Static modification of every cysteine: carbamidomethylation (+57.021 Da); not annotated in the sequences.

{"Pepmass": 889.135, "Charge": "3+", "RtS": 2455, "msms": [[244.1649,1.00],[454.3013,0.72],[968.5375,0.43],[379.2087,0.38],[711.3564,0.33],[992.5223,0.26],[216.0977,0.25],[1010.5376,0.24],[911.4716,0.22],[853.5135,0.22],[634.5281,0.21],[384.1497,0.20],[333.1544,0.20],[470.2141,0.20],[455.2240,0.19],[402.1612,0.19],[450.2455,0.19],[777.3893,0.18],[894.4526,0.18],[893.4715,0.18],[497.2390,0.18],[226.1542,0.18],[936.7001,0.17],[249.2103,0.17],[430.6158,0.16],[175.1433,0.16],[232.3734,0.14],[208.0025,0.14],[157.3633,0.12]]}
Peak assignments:
244.1649 → y2 +PK
454.3013 → y4 +PI
853.5135 → y8
968.5375 → y9 +D
379.2087 → b3 +IQH
450.2455 → b4 +A
711.3564 → b7 +GGF
911.4716 → b9 +IS
1010.5376 → b10 +V
226.1542 → y2-18
894.4526 → b9-17
992.5223 → b10-18
216.0977 → int NT
333.1544 → int AGGF
402.1612 → int DANT
Rank 1: IQHAGGFISVNTSGNTIDANTIPIPK, 0.90
PTMs: none
Explained intensity: 67%
Backbone bonds with an ion: 9 of 25
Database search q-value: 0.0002
Taxon: Flavobacterium johnsoniae
Precursor neutral mass: 2664.383 Da

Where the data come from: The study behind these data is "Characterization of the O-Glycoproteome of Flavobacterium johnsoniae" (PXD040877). Material from Flavobacterium johnsoniae UW101 was analysed. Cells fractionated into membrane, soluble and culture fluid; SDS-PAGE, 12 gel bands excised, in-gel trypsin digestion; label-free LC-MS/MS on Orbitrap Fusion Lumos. Recorded for this sample: strain: UW101; extract: SDS-PAGE gel bands, trypsin digest. enzyme=trypsin. Instrument: Orbitrap Fusion Lumos.